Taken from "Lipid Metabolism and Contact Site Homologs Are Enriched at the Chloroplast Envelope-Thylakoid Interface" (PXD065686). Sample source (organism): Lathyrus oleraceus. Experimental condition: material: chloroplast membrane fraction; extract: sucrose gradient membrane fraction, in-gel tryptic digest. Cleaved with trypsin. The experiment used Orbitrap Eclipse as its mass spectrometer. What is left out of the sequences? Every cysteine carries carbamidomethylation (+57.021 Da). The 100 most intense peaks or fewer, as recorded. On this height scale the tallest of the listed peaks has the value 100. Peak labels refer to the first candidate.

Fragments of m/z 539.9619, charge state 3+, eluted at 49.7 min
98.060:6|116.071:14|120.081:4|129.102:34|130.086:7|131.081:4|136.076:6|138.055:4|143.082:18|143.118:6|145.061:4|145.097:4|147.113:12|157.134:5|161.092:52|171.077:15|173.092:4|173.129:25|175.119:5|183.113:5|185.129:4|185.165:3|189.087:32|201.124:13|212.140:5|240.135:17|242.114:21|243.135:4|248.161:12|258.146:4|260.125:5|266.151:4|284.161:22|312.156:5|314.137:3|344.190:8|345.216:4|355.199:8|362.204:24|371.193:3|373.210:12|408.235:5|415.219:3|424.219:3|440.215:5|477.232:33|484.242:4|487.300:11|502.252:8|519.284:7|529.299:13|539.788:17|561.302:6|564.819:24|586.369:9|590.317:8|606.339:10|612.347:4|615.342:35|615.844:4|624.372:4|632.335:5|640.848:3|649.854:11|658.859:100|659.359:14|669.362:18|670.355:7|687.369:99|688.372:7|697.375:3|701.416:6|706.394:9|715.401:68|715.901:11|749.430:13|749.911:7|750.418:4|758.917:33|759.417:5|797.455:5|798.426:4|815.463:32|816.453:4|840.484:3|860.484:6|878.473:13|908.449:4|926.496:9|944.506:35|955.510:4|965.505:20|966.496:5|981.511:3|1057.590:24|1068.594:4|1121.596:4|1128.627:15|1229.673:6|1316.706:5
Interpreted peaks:
147.113 y1 +K
248.161 y2 +T
362.204 y3 +N
477.232 y4 +N[Deamidated]
590.317 y5 +L
687.369 y6 +P
344.190 y6^2+
815.463 y7 +K
408.235 y7^2+
944.506 y8 +E
1057.590 y9 +L
529.299 y9^2+
1128.627 y10 +A
564.819 y10^2+
1229.673 y11 +T
615.342 y11^2+
1316.706 y12 +S
658.859 y12^2+
715.401 y13^2+ +L
758.917 y14^2+ +S
189.087 b2 +TS
129.102 y1-18
130.086 y1-17
116.071 y2-17^2+
173.092 y3-17^2+
669.362 y6-18
797.455 y7-18
926.496 y8-18
606.339 y11-18^2+
649.854 y12-18^2+
706.394 y13-18^2+
749.911 y14-18^2+
171.077 b2-18
284.161 b3-18
371.193 b4-18
161.092 a2
157.134 internal-AL-28
173.129 internal-SL-28
183.113 internal-SL-18
185.129 internal-AL
201.124 internal-SL
240.135 internal-EK-18
242.114 internal-STA-18
243.135 internal-LE
258.146 internal-EK
260.125 internal-STA
355.199 internal-EKP
373.210 internal-LSTA
415.219 internal-TALE
440.215 internal-PLN[Deamidated]N
615.844 y11^2+ iso1
659.359 y12^2+ iso1
688.372 y6 iso1
715.901 y13^2+ iso1
750.418 y14-18^2+ iso1
759.417 y14^2+ iso1
Candidate peptides: {"TSLSTALEKPLN[Deamidated]NTK": "good, 95%"}
Chemical formula: C69H120N18O26 | Theoretical neutral mass: 1616.8621 Da | Explained intensity: 79% | Cleavages seen: 14 of 14 | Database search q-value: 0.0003 | Protein match: DUF1995 domain-containing protein (KIW84_057013, A0A9D4X4Q5) | Position in protein: 89-103 | Organism: Pisum sativum | Residues the ladder does not order: none